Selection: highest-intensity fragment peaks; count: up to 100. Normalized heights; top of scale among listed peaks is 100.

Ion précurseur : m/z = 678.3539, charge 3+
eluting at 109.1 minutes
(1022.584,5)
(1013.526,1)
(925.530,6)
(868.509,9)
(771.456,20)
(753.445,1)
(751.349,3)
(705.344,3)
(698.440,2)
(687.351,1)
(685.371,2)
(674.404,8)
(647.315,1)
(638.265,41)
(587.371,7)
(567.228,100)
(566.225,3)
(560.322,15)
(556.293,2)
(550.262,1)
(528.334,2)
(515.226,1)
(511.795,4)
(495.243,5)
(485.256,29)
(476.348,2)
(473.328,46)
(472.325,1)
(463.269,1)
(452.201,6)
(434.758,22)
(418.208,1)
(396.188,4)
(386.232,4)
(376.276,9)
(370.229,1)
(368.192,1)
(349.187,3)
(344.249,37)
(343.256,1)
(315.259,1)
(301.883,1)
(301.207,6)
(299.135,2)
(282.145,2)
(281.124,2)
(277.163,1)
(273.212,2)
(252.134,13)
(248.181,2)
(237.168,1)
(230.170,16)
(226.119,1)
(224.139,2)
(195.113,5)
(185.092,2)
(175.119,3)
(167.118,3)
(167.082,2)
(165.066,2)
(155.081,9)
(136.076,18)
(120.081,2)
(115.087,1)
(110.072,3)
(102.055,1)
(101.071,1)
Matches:
1) [TMT6plex]-AC[Trioxidation]DALYPPGPPSNPK[TMT6plex]: 0.90
Theoretical neutral mass: 2032.0341 Da | Intensity explained: 77% | Cleavages seen: 14 of 14 | Protein: Titin (Ttn, A2ASS6) | Location: 26785-26799 | Measured neutral mass: 2032.040 Da
Interpreted peaks:
immonium Y 136.076
int PG 155.081
int PS-H2O 167.082
int PP-CO 167.118
int PS 185.092
int PP 195.113
intact tag 230.170
y(2)²⁺ 237.168
int PPG 252.134
a(1) 273.212
int PSN-H2O 281.124
int PPS 282.145
int PSN 299.135
b(1) 301.207
int PPGP 349.187
y(1) 376.276
y(5)²⁺ 386.232
int PPSN 396.188
y(6)²⁺ 434.758
b(2) 452.201
y(7)²⁺ 463.269
y(2) 473.328
y(8)²⁺ 511.795
int PGPPSN 550.262
y(9)²⁺ 560.322
b(3) 567.228
y(3) 587.371
b(4) 638.265
y(4) 674.404
b(5) 751.349
y(5)-H2O 753.445
y(5) 771.456
y(6) 868.509
y(7) 925.530
y(8) 1022.584

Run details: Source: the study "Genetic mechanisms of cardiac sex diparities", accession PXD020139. Organism of origin: Mus musculus. Enzyme: trypsin. Fragmentation: HCD; instrument: Q Exactive HF.